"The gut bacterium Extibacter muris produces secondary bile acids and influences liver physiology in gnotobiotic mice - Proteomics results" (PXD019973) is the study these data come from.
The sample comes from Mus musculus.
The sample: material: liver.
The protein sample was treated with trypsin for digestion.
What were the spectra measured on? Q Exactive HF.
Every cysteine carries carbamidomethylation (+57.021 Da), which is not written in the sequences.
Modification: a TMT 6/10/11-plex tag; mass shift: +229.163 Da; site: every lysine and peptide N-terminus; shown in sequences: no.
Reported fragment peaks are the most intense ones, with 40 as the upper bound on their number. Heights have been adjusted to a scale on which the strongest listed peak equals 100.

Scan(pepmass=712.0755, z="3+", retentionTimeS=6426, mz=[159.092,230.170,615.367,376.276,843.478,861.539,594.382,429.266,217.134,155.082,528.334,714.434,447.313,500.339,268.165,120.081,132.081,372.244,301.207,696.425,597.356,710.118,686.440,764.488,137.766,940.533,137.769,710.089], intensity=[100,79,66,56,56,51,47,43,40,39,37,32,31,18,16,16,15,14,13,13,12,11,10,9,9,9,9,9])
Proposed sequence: AAGVSVEPFWPGLFAK, near certain, 99%
Modifications: only the fixed ones
Protein match: Large ribosomal subunit protein P1 (Rplp1, P47955)
Taxon: Mus musculus
Neutral mass: 2133.205 Da
Residues the ladder does not order: F9-W10, G12-L13
Assigned peaks: immonium F 120.081; int PG 155.082; immonium W 159.092; tag ion 230.170; int PGL 268.165; b1 301.207; b2 372.244; y1 376.276; b3 429.266; y2 447.313; a4 500.339; b4 528.334; y3 594.382; b5-H2O 597.356; b5 615.367; a6 686.440; b6-H2O 696.425; b6 714.434; y5 764.488; b7 843.478; y6 861.539; b8 940.533